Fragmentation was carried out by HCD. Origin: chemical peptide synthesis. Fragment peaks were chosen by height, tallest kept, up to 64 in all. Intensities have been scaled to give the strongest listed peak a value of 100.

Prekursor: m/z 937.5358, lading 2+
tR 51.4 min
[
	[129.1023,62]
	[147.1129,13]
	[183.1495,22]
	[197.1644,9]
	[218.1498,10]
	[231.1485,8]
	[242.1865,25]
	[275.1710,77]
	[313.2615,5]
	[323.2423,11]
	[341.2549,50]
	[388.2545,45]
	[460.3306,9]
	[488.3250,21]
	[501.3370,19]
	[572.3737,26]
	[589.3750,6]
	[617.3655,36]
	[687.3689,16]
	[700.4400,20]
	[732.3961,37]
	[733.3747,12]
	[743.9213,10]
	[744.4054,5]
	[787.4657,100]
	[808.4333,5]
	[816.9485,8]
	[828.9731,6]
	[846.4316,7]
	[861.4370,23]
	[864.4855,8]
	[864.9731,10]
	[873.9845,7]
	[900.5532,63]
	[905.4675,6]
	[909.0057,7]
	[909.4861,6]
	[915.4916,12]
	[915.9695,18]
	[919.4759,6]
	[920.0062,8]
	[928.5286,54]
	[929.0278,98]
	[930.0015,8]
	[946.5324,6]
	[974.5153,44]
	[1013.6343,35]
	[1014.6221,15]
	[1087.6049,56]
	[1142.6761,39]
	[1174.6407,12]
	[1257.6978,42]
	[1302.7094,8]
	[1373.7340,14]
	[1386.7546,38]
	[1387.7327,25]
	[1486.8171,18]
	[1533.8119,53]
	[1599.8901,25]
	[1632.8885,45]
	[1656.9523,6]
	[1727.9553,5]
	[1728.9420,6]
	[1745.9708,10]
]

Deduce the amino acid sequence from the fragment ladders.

The precursor at m/z 937.5358 with charge 2+ has a neutral mass of 1873.057 Da.

From the C-terminus, the y series, with water plus one proton (19.018) as its origin:
y1 147.1129: +128.0951 = K
y2 218.1498: +71.0369 = A
y3 275.1710: +57.0212 = G
y4 388.2545: +113.0835 = L/I
y5 501.3370: +113.0825 = L/I
y6 572.3737: +71.0367 = A
y7 700.4400: +128.0663 = Q
y8 787.4657: +87.0257 = S
y9 900.5532: +113.0875 = L/I
y10 1013.6343: +113.0811 = L/I
y11 1142.6761: +129.0418 = E
y12 1257.6978: +115.0217 = D
y13 1386.7546: +129.0568 = E
y14 1533.8119: +147.0573 = F
y15 1632.8885: +99.0766 = V
y16 1745.9708: +113.0823 = L/I
Step from the final y ion to the whole peptide (MH+): 128.09 = K

The b ions, taken from the N-terminus, build up from a proton (1.007):
b2 242.1865: +241.1792 = tentatively K + L/I, order unknown
b3 341.2549: +99.0684 = V
b4 488.3250: +147.0701 = F
b5 617.3655: +129.0405 = E
b6 732.3961: +115.0306 = D
b7 861.4370: +129.0409 = E
b8 974.5153: +113.0783 = L/I
b9 1087.6049: +113.0896 = L/I
b10 1174.6407: +87.0358 = S
b11 1302.7094: +128.0687 = Q
b12 1373.7340: +71.0246 = A
b13 1486.8171: +113.0831 = L/I
b14 1599.8901: +113.0730 = L/I
b 1727.9553: +128.0652 = tentatively Q, or A + G, order unknown
Remainder from the last b ion to MH+ minus water: 128.10 = K

Result: KIVFEDELLSQALLGAK, 1873.056 Da (calculated). These steps cannot tell L from I.

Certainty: secure, 99%
Fragment matches:
147.1129	y_1
218.1498	y_2
275.1710	y_3
388.2545	y_4
501.3370	y_5
572.3737	y_6
700.4400	y_7
787.4657	y_8
900.5532	y_9
1013.6343	y_10
1142.6761	y_11
1257.6978	y_12
1386.7546	y_13
1533.8119	y_14
1632.8885	y_15
816.9485	y_15^2
1745.9708	y_16
242.1865	b_2
341.2549	b_3
488.3250	b_4
617.3655	b_5
732.3961	b_6
861.4370	b_7
974.5153	b_8
1087.6049	b_9
1174.6407	b_10
1302.7094	b_11
1373.7340	b_12
687.3689	b_12^2
1486.8171	b_13
743.9213	b_13^2
1599.8901	b_14
828.9731	b_15^2
1727.9553	b_16
864.4855	b_16^2
129.1023	y_1-18
808.4333	y_15-17^2
1728.9420	y_16-17
864.9731	y_16-17^2
323.2423	b_3-18
313.2615	a_3
460.3306	a_4
589.3750	a_5
928.5286	precursor-18^2
929.0278	precursor-17^2